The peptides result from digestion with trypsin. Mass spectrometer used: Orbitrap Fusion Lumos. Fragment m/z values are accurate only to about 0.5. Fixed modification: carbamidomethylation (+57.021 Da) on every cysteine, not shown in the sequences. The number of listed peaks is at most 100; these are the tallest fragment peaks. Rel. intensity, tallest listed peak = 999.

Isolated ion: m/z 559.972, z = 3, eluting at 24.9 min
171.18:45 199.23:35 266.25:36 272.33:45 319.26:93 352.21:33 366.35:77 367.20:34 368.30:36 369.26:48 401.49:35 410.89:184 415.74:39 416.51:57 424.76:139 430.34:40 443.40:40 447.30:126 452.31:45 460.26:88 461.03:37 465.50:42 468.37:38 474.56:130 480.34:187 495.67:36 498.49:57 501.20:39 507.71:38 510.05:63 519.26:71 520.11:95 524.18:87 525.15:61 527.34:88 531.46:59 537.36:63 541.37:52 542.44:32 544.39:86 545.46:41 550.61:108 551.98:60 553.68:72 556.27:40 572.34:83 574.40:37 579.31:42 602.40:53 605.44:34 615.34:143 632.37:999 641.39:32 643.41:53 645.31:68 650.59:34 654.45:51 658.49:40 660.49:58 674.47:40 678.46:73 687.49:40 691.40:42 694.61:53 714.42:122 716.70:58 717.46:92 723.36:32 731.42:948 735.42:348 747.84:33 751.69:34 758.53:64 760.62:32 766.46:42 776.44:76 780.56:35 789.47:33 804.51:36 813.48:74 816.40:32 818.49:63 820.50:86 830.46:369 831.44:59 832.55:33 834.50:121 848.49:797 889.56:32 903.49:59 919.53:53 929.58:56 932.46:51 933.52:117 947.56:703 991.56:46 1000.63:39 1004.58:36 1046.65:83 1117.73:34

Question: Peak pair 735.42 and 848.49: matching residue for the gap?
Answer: The difference is 113.07, which corresponds to leucine or isoleucine (L/I), residue mass 113.08.

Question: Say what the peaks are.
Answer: 319.26: y3+ +SGR; 447.30: y4+ +Q; 632.37: y6+ +AN; 731.42: y7+ +V; 830.46: y8+ +V; 1000.63: y10+ +GI; 352.21: b3+ +LTH; 480.34: b4+ +Q; 678.46: b6+ +PT; 735.42: b7+ +G; 848.49: b8+ +I; 424.76: b8++; 947.56: b9+ +V; 474.56: b9++; 1046.65: b10+ +V; 524.18: b10++; 1117.73: b11+ +A; 544.39: y5-NH3+; 615.34: y6-NH3+; 714.42: y7-NH3+; 717.46: b7-H2O+; 929.58: b9-H2O+; 820.50: a8+; 545.46: y5-NH3+ 13C

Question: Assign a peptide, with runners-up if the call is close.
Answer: LTHQPTGIVVANQSGR - secure

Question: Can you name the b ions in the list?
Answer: b3, b4, b6, b7, b8, b9, b10 and b11.

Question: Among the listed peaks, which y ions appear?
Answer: y3, y4, y6, y7, y8 and y10.

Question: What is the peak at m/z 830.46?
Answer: The ion y8+ gives the peak at m/z 830.46; it corresponds to the last 8 residues (VVANQSGR), charge 1+.